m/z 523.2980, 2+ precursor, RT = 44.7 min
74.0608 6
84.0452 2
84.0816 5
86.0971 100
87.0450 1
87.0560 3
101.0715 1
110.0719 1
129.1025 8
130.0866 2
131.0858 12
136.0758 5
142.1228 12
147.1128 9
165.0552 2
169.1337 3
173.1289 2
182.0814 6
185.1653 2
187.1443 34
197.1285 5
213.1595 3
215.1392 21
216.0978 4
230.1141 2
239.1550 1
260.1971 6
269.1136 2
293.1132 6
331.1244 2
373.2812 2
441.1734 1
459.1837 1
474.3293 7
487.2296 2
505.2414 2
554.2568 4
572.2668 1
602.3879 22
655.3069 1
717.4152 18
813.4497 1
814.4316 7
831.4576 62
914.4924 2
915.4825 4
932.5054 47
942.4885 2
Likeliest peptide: ITNDGATILK [almost certain]
Precursor mass error: -0.1 ppm; Cleavages seen: 8 of 9; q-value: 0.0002; Precursor neutral mass: 1044.581 Da
Interpreted peaks:
74.0608 6 T immonium
84.0452 2 unknown
84.0816 5 K-NH3 immonium
86.0971 100 L/I immonium
87.0450 1 unknown
87.0560 3 N immonium
101.0715 1 unknown
110.0719 1 unknown
129.1025 8 y(1)-H2O
130.0866 2 y(1)-NH3
131.0858 12 unknown
136.0758 5 unknown
142.1228 12 unknown
147.1128 9 y(1)
165.0552 2 unknown
169.1337 3 unknown
173.1289 2 unknown
182.0814 6 unknown
185.1653 2 unknown
187.1443 34 a(2)
197.1285 5 b(2)-H2O
213.1595 3 unknown
215.1392 21 b(2)
216.0978 4 internal-TN
230.1141 2 internal-GAT
239.1550 1 unknown
260.1971 6 y(2)
269.1136 2 unknown
293.1132 6 unknown
331.1244 2 internal-TND
373.2812 2 y(3)
441.1734 1 unknown
459.1837 1 unknown
474.3293 7 y(4)
487.2296 2 unknown
505.2414 2 unknown
554.2568 4 b(6)-H2O
572.2668 1 b(6)
602.3879 22 y(6)
655.3069 1 b(7)-H2O
717.4152 18 y(7)
813.4497 1 y(8)-H2O
814.4316 7 y(8)-NH3
831.4576 62 y(8)
914.4924 2 y(9)-H2O
915.4825 4 y(9)-NH3
932.5054 47 y(9)
942.4885 2 unknown

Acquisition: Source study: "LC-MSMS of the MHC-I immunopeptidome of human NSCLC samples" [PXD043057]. This sample is of Homo sapiens origin. The sample: material: lung tumor tissue; clinical group: non-small cell lung carcinoma; extract: MHC class I immunoprecipitation (W6/32), eluted peptides. The experiment did not involve protease digestion of the sample. MS instrument: orbitrap.